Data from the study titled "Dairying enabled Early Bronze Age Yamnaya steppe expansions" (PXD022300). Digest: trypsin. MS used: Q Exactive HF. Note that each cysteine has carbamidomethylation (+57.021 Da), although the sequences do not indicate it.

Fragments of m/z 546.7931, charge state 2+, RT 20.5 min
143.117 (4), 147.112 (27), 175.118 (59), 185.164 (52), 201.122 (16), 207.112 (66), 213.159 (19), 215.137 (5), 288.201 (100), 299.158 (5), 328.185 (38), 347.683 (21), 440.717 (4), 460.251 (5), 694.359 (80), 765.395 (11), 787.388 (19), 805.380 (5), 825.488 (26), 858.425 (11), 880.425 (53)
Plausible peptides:
1. VLDAPHGDLR 99%
Mods: none | Molecular formula: C47H77N15O15 | Calculated monoisotopic mass: 1091.5724 Da | Bonds covered: 7 of 9 | Order taken from the database: V1-L2, G7-D8
Identified fragments: y1 = 175.12 | a2 = 185.16 | b2 = 213.16 | y2 = 288.20 | y5++ = 299.16 | b3 = 328.19 | y6++ = 347.68 | y8++ = 440.72 | y4 = 460.25 | y6 = 694.36 | y7 = 765.40 | b8 = 805.38 | y8 = 880.43